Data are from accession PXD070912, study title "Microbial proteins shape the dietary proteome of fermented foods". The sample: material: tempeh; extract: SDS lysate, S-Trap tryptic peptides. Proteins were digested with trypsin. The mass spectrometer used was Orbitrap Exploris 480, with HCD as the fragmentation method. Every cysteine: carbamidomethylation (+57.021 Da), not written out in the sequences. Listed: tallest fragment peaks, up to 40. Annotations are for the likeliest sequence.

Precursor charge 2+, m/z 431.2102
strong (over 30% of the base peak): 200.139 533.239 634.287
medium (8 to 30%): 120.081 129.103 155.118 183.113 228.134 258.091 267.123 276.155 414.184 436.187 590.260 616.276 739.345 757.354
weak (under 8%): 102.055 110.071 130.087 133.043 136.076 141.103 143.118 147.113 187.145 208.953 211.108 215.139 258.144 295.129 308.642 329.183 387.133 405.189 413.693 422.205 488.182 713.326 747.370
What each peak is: y1 +K 147.113, y2 +E 276.155, y3 +C 436.187, y4 +P 533.239, y4²⁺ 267.123, y5 +T 634.287, y6 +L 747.370, b2 +NL 228.134, b3 +T 329.183, y1-H2O 129.103, y1-NH3 130.087, y2-H2O 258.144, y5-H2O 616.276, y5-H2O²⁺ 308.642, b2-NH3 211.108, a2 200.139, precursor-H2O²⁺ 422.205, int LT-CO 187.145, int LT 215.139, int PC 258.091, int PCE 387.133, int TPCE 488.182, imm E 102.055, imm C(cam) 133.043
First choice: NLTPCEK [high, 99%]
PTMs: only the fixed ones
Calculated mass: 860.4062 Da
Explained intensity: 77%
Backbone bonds with an ion: 6 of 6
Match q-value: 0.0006
Residues the ladder does not order: none